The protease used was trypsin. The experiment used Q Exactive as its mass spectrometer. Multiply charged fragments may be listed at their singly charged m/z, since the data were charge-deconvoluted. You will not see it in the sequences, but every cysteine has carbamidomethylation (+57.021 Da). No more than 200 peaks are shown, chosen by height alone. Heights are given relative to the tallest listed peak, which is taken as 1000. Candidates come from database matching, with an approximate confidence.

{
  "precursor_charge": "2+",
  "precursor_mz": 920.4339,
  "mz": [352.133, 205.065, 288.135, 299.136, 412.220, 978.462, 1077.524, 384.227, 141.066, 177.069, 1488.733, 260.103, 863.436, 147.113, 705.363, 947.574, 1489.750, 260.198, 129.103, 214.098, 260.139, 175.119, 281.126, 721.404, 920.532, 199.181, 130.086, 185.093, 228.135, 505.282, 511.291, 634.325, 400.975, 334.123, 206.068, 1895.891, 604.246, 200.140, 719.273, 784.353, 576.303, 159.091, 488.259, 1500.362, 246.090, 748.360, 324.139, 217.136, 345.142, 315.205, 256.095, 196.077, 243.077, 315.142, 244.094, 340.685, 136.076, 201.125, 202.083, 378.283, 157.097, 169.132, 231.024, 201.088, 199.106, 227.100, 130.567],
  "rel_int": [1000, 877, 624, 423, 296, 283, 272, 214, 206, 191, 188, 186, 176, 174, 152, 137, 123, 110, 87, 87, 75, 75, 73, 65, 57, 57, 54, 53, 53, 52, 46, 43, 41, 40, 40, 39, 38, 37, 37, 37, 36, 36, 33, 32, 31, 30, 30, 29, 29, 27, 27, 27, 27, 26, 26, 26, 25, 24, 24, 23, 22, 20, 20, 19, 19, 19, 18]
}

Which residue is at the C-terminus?
Lysine, symbol K.

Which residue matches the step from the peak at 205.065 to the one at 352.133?
For a gap of 147.068, the match is phenylalanine (F), with residue mass 147.068.

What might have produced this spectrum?
#1 M[Oxidation]GFPSNIVDSAAENMIK (firm, 99%)

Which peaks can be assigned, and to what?
147.11 is y1, 260.20 is y2, 505.28 is y4, 634.33 is y5, 705.36 is y6, 863.44 is y8, 978.46 is y9, 1077.52 is y10, 1488.73 is y14, 205.07 is b2, 352.13 is b3, 129.10 is y1-H2O, 130.09 is y1-NH3, 488.26 is y4-NH3, 141.07 is b2-CH4SO, 288.14 is b3-CH4SO, 334.12 is b3-H2O, 177.07 is a2, 324.14 is a3, 157.10 is PS-CO internal, 185.09 is PS internal, 200.14 is NI-CO internal, 201.09 is AE internal, 202.08 is SN internal, 228.14 is NI internal, 244.09 is EN internal, 246.09 is NM internal, 281.13 is PSN-H2O internal, 299.14 is PSN internal, 345.14 is DSAA internal, 412.22 is PSNI internal, 511.29 is PSNIV internal, 206.07 is b2 M+1

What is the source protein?
Succinate--CoA ligase [ADP-forming] subunit beta, mitochondrial (Sucla2, Q9Z2I9), residues 226 to 242.